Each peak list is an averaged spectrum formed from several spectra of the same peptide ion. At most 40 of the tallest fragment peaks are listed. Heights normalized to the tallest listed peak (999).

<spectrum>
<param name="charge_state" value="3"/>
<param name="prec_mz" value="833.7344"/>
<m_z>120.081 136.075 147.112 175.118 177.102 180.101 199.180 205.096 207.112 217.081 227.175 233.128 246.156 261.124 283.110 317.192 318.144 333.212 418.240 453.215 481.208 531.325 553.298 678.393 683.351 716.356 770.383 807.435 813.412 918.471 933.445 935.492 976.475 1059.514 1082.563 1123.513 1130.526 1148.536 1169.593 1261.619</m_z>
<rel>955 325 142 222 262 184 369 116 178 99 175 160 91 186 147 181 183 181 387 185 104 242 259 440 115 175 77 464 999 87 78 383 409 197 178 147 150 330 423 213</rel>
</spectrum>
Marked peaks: imm. F = 120.081, y1 = 175.118, a2 = 199.180, int SE = 217.081, b2 = 227.175, y2 = 246.156, y3 = 317.192, y4 = 418.240, y5 = 531.325, y6 = 678.393, y7 = 807.435, y8-NH3 = 918.471, y8 = 935.492, y9 = 1082.563, y10 = 1169.593
ID: LISEVDSDGDGEISFQEFLTAAR 99%
Modifications: none
Monoisotopic mass: 2498.1813 Da
Bonds covered: 11 of 22

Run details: Derived from Homo sapiens. Fragmentation type: HCD.